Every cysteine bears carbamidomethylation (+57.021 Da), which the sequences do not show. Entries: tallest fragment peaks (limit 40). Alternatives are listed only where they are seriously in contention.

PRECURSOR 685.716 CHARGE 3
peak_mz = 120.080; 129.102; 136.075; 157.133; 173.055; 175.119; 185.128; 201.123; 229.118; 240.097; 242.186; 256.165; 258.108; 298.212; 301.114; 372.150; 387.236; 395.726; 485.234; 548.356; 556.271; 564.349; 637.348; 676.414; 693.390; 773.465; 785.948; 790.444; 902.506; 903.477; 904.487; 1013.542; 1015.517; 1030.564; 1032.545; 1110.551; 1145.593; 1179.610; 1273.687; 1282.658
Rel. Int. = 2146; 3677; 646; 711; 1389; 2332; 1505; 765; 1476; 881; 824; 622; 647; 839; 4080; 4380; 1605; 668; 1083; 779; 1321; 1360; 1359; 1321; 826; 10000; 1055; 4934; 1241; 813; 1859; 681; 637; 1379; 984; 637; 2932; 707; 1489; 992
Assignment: (+43.01)-EQAIALLKDQEPGAFIIR
ID confidence: firm
Competing matches: none in contention
Modifications: carbamylation on the N-terminus
Calculated mass: 2054.1160 Da
Intensity explained: 70%
Observed mass: 2054.126 Da
Stretches of unproven order: G13-A14, F15-I17
Labelled peaks:
120.080,imm. F
157.133,int(AI-28)
173.055,b1
175.119,y1
185.128,int(AI)
240.097,int(QE-18)
242.186,int(LK)
256.165,int(AIA)
258.108,int(QE)
298.212,int(IAL)
301.114,b2
372.150,b3
387.236,y7^2
485.234,b4
548.356,y4
556.271,b5
637.348,y11^2
676.414,y6
773.465,y7
785.948,y14^2
902.506,y8
1013.542,y9-17
1030.564,y9
1145.593,y10
1273.687,y11
1282.658,b11

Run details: The origin of the sample is Homo sapiens. Recorded for this sample: clinical group: histologically normal; time: fetal; material: testis; extract: basic reversed-phase peptide fractionation; method: basic reversed-phase fractionation, LTQ Orbitrap Elite; fraction: 27. The peptides result from digestion with trypsin. Precursor fragmentation: HCD.